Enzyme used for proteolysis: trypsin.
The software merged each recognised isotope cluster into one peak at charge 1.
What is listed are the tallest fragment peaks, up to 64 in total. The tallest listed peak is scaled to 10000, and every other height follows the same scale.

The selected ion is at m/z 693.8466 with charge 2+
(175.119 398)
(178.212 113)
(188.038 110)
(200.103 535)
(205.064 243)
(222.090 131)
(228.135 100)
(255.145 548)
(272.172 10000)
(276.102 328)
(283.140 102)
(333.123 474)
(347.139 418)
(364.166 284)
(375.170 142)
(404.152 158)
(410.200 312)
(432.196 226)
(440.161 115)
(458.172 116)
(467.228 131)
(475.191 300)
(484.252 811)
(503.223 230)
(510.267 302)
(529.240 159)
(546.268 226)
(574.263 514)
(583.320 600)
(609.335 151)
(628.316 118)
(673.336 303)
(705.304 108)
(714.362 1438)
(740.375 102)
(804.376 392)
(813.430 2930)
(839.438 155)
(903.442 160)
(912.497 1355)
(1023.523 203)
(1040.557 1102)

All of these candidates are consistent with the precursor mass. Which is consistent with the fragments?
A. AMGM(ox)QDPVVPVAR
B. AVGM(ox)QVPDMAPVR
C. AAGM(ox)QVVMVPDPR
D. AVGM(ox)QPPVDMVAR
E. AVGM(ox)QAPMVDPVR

C; AAGM(ox)QVVMVPDPR. b and y ions matched in the spectrum: 1 for A, 4 for B, 14 for C, 4 for D and 6 for E.

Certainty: 0.99
Explained peaks: 175.119: y1+; 200.103: b3+; 205.064: GM(ox) internal; 228.135: QV internal; 255.145: y2-NH3+; 272.172: y2+; 276.102: M(ox)Q internal; 283.140: b4-CH4SO+; 333.123: GM(ox)Q internal; 347.139: b4+; 375.170: M(ox)QV internal; 458.172: b5-NH3+; 467.228: y4-NH3+; 484.252: y4+; 510.267: b6-CH4SO+; 546.268: a6+; 574.263: b6+; 583.320: y5+; 609.335: b7-CH4SO+; 673.336: b7+; 714.362: y6+; 740.375: b8-CH4SO+; 804.376: b8+; 813.430: y7+; 903.442: b9+; 912.497: y8+; 1023.523: y9-NH3+; 1040.557: y9+